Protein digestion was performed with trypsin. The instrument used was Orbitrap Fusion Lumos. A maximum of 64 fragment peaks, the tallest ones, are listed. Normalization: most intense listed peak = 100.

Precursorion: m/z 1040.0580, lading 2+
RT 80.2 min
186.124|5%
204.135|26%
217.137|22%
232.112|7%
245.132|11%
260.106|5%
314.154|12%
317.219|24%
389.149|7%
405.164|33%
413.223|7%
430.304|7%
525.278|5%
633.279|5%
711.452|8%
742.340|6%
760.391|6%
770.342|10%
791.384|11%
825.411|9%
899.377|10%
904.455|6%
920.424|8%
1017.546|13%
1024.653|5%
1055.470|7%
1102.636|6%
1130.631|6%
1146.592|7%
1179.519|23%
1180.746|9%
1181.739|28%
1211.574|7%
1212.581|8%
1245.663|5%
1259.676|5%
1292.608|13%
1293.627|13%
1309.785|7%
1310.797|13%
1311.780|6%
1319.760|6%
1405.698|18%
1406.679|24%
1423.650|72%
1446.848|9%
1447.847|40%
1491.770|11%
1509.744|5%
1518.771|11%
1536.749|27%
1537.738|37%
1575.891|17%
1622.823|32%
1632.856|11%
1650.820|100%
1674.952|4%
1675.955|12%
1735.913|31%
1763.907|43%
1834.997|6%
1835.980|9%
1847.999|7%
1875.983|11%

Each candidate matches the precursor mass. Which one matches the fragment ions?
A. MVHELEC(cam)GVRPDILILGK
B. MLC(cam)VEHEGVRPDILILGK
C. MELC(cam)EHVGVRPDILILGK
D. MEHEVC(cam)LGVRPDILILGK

Answer B: MLC(cam)VEHEGVRPDILILGK.

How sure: 99%
Assignments:
| m/z | ion |
|---|---|
| 204.135 | y2+ |
| 317.219 | y3+ |
| 430.304 | y4+ |
| 1024.653 | y9+ |
| 1180.746 | y11+ |
| 1309.785 | y12+ |
| 1446.848 | y13+ |
| 1575.891 | y14+ |
| 1674.952 | y15+ |
| 1834.997 | y16+ |
| 245.132 | b2+ |
| 405.164 | b3+ |
| 633.279 | b5+ |
| 770.342 | b6+ |
| 899.377 | b7+ |
| 1055.470 | b9+ |
| 1211.574 | b10+ |
| 1423.650 | b12+ |
| 1536.749 | b13+ |
| 825.411 | b14++ |
| 1875.983 | b16+ |
| 186.124 | y2-H2O+ |
| 217.137 | a2+ |
| 742.340 | a6+ |
| 1847.999 | a16+ |
| 389.149 | int. C(cam)VE |
| 1212.581 | b10+ isotope |